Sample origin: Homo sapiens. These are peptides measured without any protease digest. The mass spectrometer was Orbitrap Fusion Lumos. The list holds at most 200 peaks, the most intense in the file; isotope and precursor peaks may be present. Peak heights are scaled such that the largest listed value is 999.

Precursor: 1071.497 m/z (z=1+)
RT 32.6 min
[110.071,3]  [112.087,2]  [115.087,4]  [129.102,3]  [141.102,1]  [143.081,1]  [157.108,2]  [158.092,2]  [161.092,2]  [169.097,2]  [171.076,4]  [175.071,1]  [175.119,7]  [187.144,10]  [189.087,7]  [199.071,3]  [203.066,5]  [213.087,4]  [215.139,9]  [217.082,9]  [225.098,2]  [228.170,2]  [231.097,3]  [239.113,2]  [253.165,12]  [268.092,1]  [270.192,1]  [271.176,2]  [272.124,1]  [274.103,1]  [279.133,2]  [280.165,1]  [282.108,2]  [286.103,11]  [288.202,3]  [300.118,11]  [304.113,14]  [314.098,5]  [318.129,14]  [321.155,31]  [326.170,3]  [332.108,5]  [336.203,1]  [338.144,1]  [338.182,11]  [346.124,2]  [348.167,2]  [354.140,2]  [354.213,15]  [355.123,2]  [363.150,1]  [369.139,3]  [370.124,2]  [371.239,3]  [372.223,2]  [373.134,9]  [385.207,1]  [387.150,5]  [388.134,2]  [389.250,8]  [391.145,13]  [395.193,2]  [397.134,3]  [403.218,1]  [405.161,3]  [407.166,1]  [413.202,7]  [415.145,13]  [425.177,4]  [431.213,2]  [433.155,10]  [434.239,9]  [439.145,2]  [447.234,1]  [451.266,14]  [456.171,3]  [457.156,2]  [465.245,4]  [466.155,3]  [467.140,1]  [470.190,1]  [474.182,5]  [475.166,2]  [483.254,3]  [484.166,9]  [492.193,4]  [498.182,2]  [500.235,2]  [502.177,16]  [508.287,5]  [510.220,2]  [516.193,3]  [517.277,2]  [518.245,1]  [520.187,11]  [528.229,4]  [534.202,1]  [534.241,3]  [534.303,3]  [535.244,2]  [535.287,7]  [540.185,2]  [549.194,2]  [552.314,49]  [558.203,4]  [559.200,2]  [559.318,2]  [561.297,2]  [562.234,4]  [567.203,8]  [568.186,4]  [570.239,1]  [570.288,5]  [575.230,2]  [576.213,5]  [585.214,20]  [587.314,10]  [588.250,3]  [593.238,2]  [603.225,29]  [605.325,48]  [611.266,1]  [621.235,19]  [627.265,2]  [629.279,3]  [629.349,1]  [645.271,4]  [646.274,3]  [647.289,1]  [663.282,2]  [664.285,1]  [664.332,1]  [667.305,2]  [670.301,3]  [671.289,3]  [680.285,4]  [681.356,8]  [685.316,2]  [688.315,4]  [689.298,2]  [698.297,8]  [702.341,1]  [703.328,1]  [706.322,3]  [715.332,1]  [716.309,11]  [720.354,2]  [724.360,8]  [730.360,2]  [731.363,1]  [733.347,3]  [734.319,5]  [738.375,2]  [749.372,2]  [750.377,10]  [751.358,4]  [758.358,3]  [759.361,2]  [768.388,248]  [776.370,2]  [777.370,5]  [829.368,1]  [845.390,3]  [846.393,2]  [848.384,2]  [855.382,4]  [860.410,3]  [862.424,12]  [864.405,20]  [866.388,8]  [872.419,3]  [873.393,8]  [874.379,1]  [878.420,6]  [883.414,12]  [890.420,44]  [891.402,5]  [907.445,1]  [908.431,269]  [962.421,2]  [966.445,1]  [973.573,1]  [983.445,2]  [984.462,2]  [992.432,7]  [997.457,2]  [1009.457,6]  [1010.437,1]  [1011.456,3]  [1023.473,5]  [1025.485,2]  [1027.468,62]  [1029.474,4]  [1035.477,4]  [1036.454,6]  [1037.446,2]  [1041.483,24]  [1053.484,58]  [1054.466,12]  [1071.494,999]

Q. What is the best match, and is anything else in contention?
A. STDSETLRY
How sure: 99%

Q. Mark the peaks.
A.
  112.09 immonium R-NH3
  161.09 a2
  175.07 int DS-CO
  187.14 int TL-CO
  189.09 b2
  199.07 int TD-H2O
  203.07 int DS
  213.09 int ET-H2O
  215.14 int TL
  217.08 int TD
  231.10 int ET
  270.19 int LR
  300.12 int SET-H2O
  304.11 b3
  314.10 int DSE-H2O
  318.13 int SET
  332.11 int DSE
  338.18 y2
  363.15 a4
  371.24 int TLR
  373.13 b4-H2O
  391.15 b4
  431.21 int SETL
  433.16 int TDSE
  451.27 y3
  492.19 a5
  502.18 b5-H2O
  520.19 b5
  534.30 y4-H2O
  535.29 y4-NH3
  552.31 y4
  593.24 a6
  603.23 b6-H2O
  621.24 b6
  664.33 y5-NH3
  681.36 y5
  706.32 a7
  716.31 b7-H2O
  734.32 b7
  750.38 y6-H2O
  751.36 y6-NH3
  768.39 y6
  862.42 a8
  866.39 y7-NH3
  873.39 b8-NH3
  883.41 y7
  890.42 b8
  966.45 y8-H2O
  984.46 y8
  1053.48 p-H2O
  1054.47 p-NH3
  1071.49 p

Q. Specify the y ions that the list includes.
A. y2, y3, y4, y5, y6, y7 and y8.

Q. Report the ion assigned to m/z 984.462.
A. That peak, m/z 984.462, is y8: the last 8 residues (TDSETLRY), charge 1+.

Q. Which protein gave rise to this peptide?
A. Synaptotagmin-like protein 2 (SYTL2, Q9HCH5), residues 281 to 289.

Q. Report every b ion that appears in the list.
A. b2, b3, b4, b5, b6, b7 and b8.